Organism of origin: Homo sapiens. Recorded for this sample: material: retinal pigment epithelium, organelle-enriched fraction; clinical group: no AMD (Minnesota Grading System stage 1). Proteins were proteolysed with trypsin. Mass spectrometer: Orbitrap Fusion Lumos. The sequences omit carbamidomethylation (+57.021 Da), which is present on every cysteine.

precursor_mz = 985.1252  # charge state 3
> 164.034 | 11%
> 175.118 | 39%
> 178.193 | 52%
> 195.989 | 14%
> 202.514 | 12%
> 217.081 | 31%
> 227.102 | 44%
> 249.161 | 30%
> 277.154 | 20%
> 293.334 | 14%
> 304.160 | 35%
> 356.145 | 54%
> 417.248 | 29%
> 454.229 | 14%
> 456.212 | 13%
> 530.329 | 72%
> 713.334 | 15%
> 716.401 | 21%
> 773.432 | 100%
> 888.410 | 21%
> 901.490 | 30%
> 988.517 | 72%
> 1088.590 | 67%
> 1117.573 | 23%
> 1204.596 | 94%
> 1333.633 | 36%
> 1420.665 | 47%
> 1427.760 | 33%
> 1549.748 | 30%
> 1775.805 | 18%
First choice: YLQTSLDGVSNPEESESESQGWLLER (0.99)
PTMs: none
Elemental formula: C126H193N33O49
Precursor error: -3.0 ppm
Bond coverage: 14 of 25
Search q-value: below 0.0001
Protein match: Peripherin-2 (PRPH2, P23942)
Protein's organism: Homo sapiens
Precursor neutral mass: 2952.354 Da
Order taken from the database: Y1-L2, Q3-N11, P12-E14
Matched peaks:
* 175.118 = y(1)
* 217.081 = internal-ES
* 227.102 = internal-PE
* 249.161 = a(2)
* 277.154 = b(2)
* 304.160 = y(2)
* 356.145 = internal-PEE
* 417.248 = y(3)
* 530.329 = y(4)
* 716.401 = y(5)
* 773.432 = y(6)
* 888.410 = y(15)++
* 901.490 = y(7)
* 988.517 = y(8)
* 1117.573 = y(9)
* 1204.596 = y(10)
* 1333.633 = y(11)
* 1420.665 = y(12)
* 1775.805 = y(15)